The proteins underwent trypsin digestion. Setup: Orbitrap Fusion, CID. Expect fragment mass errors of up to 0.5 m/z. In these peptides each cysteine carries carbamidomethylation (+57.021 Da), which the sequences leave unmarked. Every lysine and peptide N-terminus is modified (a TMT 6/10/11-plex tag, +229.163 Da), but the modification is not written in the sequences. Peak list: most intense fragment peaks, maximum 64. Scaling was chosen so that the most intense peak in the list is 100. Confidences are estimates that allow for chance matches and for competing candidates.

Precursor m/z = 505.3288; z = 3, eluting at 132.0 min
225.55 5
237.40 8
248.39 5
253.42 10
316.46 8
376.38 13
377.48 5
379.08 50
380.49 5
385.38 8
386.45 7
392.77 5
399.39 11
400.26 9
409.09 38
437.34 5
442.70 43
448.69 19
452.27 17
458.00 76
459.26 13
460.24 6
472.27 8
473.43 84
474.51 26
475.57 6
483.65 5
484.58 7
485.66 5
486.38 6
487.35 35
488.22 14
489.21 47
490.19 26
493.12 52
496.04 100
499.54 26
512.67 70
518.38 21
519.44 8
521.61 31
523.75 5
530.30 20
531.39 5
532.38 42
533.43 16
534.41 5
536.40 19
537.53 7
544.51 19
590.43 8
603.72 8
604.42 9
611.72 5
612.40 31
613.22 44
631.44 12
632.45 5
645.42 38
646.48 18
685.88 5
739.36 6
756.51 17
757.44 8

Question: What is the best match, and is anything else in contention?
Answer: {"VLTQLVTGPK": "95%"}

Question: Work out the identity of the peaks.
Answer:
y(1) 376.38
y(1) 13C 377.48
b(6)++ 442.70
y(2) 473.43
y(2) 13C 474.51
y(7)++ 486.38
b(7)++ 493.12
precursor-H2O+++ 499.54
b(8)++ 521.61
y(3) 530.30
y(3) 13C 531.39
y(4) 631.44
y(4) 13C 632.45

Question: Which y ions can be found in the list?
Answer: y1, y2, y3, y4 and y7.

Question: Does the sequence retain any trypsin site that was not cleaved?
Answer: Count: 0.

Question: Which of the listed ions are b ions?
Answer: b6, b7 and b8.